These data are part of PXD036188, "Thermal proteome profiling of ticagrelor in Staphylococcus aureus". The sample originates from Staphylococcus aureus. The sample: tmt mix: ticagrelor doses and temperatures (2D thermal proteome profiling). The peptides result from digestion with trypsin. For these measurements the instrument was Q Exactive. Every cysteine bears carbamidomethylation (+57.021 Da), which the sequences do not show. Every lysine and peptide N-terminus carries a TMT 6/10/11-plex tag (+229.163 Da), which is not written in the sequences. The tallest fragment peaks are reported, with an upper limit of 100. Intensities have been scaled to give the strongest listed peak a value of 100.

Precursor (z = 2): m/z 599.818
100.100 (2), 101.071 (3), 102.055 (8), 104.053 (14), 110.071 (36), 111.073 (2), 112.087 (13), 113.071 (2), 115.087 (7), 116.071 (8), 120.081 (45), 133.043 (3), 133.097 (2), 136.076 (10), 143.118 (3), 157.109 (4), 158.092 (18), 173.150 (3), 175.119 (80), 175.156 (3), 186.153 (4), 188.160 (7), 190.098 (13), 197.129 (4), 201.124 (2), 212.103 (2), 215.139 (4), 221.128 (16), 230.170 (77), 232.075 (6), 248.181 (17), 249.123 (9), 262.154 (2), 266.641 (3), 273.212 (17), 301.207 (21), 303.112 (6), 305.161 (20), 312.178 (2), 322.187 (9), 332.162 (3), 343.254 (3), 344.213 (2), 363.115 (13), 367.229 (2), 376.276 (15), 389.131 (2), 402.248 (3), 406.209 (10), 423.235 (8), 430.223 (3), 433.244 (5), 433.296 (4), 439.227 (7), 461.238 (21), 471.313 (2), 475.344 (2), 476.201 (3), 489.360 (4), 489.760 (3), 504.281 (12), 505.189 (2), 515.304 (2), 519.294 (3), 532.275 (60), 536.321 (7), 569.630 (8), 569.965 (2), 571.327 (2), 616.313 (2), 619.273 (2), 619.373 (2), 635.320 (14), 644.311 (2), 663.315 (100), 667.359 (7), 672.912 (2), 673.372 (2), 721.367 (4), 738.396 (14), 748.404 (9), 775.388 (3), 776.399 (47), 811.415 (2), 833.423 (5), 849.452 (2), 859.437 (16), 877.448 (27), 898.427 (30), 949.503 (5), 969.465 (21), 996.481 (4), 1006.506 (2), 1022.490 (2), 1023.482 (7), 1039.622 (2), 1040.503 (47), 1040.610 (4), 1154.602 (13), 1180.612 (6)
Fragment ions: 175.12 = y1 +R, 322.19 = y2 +F, 423.24 = y3 +T, 536.32 = y4 +I, 667.36 = y5 +M, 738.40 = y6 +A, 898.43 = y7 +C, 301.21 = b1 +A, 461.24 = b2 +C, 532.28 = b3 +A, 663.32 = b4 +M, 776.40 = b5 +I, 877.45 = b6 +T, 157.11 = y1-H2O, 158.09 = y1-NH3, 305.16 = y2-NH3, 406.21 = y3-NH3, 519.29 = y4-NH3, 721.37 = y6-NH3, 859.44 = b6-H2O, 1006.51 = b7-H2O, 273.21 = a1, 433.24 = a2, 504.28 = a3, 635.32 = a4, 748.40 = a5, 849.45 = a6, 197.13 = internal-IT-H2O, 215.14 = internal-IT, 221.13 = internal-TF-CO, 232.08 = internal-CA, 249.12 = internal-TF, 363.12 = internal-CAM, 476.20 = internal-CAMI, 104.05 = imm M, 112.09 = imm R-NH3, 120.08 = imm F, 133.04 = imm C(cam), 230.17 = intact tag
Proposed peptide: ACAMITFR
Estimated probability: 0.99
Alternatives: -
Modifications: only the fixed ones
Molecular formula: C49[13C]4H88N13[15N]O13S2
Explained intensity: 69%
Backbone bonds with an ion: 7 of 7
Protein: DNA polymerase III, alpha chain PolC-type (SAV1894, A0A0H3JT32)
Residues: 154-161
Measured neutral mass: 1197.621 Da